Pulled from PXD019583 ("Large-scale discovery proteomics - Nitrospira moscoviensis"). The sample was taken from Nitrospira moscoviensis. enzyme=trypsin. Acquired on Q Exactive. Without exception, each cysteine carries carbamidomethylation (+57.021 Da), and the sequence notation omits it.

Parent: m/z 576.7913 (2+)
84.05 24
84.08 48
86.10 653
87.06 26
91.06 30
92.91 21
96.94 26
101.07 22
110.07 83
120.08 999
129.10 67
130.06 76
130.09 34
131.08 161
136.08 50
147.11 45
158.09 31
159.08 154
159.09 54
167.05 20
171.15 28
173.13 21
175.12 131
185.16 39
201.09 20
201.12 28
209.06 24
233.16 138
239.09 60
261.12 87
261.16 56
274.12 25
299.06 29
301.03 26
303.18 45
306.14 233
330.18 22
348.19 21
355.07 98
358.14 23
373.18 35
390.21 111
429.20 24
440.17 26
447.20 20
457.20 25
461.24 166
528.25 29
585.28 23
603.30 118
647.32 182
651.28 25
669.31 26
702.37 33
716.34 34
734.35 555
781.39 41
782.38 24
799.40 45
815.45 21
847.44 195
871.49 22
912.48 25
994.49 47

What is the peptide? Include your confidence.
SAFLSWASGAR
Confidence: secure, 99%
Other contenders: -

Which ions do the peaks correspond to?
y1 = 175.12 | y3 = 303.18 | y4 = 390.21 | y5 = 461.24 | y6 = 647.32 | y7 = 734.35 | y8 = 847.44 | b2 = 159.08 | b3 = 306.14 | y1-NH3 = 158.09 | y4-NH3 = 373.18 | y7-H2O = 716.34 | a2 = 131.08 | internal LS-CO = 173.13 | internal LS = 201.12 | internal FL-CO = 233.16 | internal FL = 261.16 | internal SW = 274.12 | internal FLS-H2O = 330.18 | internal FLS = 348.19 | Imm-L/I = 86.10 | Imm-F = 120.08 | Imm-W = 159.09

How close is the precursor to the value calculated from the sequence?
Using the theoretical m/z of 576.7935, one obtains an error of -3.7 ppm.